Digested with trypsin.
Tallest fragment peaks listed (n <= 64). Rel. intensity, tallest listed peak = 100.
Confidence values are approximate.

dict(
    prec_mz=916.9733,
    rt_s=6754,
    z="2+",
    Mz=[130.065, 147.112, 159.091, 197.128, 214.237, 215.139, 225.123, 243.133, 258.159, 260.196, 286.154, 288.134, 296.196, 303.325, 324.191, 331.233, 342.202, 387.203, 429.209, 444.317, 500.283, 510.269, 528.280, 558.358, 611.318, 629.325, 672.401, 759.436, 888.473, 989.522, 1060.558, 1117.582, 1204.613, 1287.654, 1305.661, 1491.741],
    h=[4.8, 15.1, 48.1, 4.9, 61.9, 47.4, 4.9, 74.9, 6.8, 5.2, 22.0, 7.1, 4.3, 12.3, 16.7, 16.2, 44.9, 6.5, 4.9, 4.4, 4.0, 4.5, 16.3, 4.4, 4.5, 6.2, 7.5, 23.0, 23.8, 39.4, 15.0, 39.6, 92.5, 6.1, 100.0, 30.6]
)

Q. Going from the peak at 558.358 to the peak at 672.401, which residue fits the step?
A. The gap is 114.043, which matches asparagine (N), residue mass 114.043.

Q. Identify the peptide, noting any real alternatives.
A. {"EIVWTSGATESNNLAIK": 0.99}

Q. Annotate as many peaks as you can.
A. y1 +K 147.112; y2 +I 260.196; y3 +A 331.233; y4 +L 444.317; y5 +N 558.358; y6 +N 672.401; y7 +S 759.436; y8 +E 888.473; y9 +T 989.522; y10 +A 1060.558; y11 +G 1117.582; y12 +S 1204.613; y13 +T 1305.661; y14 +W 1491.741; b2 +EI 243.133; b3 +V 342.202; b4 +W 528.280; b5 +T 629.325; y13-H2O 1287.654; b2-H2O 225.123; b3-H2O 324.191; b4-H2O 510.269; b5-H2O 611.318; a2 215.139; a4 500.283; int VW-CO 258.159; int VW 286.154; int WT 288.134; int VWT 387.203; int SNNL 429.209; immonium W 159.091